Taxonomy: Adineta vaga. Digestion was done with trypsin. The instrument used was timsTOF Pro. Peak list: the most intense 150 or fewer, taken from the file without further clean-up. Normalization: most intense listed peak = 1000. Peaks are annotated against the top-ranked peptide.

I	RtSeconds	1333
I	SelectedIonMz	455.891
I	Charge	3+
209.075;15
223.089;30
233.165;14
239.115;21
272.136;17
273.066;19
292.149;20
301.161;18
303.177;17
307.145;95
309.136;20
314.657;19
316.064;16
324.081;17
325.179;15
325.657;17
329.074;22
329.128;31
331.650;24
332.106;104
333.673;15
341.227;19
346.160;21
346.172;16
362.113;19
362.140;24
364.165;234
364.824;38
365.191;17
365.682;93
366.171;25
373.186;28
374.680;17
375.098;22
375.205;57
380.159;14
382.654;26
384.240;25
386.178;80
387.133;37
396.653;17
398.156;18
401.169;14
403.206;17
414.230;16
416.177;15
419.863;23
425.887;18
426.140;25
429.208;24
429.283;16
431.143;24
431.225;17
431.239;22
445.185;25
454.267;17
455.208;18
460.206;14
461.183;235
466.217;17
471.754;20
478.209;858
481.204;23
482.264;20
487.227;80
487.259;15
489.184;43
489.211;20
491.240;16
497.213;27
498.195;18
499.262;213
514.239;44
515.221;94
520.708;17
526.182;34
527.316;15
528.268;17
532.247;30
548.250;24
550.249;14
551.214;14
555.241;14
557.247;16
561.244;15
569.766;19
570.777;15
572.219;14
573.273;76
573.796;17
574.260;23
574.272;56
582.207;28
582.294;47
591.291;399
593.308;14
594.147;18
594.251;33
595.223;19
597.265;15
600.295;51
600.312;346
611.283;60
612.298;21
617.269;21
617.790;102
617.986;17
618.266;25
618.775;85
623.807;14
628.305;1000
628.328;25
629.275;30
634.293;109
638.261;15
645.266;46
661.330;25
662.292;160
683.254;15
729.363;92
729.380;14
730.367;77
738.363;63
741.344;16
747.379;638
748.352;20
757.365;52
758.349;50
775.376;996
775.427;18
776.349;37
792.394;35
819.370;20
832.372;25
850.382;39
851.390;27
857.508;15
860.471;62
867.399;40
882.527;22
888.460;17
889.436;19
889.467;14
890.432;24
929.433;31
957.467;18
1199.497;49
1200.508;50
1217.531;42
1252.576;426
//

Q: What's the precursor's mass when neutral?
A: The calculation (m/z − 1.00728) × 3 returns 1364.651 Da.

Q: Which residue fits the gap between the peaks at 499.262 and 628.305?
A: That is a gap of 129.043, so it matches glutamate (E) (residue mass 129.043).

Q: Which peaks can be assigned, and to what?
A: 307.145 (y2), 364.165 (y3), 478.209 (y4), 591.291 (y5), 738.363 (y6), 867.399 (y7), 569.766 (y9²⁺), 1252.576 (y10), 384.240 (b3), 499.262 (b4), 628.305 (b5), 314.657 (b5²⁺), 775.376 (b6), 888.460 (b7), 461.183 (y4-NH3), 574.260 (y5-NH3), 850.382 (y7-NH3), 617.790 (y10-H2O²⁺), 611.283 (b5-NH3), 757.365 (b6-H2O), 758.349 (b6-NH3), 600.312 (a5), 747.379 (a6), 272.136 (internal RD), 332.106 (internal NGC[Carbamidomethyl]), 375.205 (internal FIN), 386.178 (internal NRD), 445.185 (internal INGC[Carbamidomethyl]), 515.221 (internal NRDE), 548.250 (internal RDEF), 851.390 (y7-NH3 13C), 889.467 (b7 13C)

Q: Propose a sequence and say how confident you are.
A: LNRDEFINGC[Carbamidomethyl]K (0.99)

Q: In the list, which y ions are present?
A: y2, y3, y4, y5, y6, y7, y9 and y10.

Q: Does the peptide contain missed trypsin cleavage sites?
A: 1, C-terminal to R3.

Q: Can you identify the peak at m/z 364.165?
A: m/z 364.165, ion y3, the last 3 residues (GCK), charge 1+.

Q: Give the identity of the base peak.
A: m/z 628.305 = b5; the first 5 residues (LNRDE), charge 1+.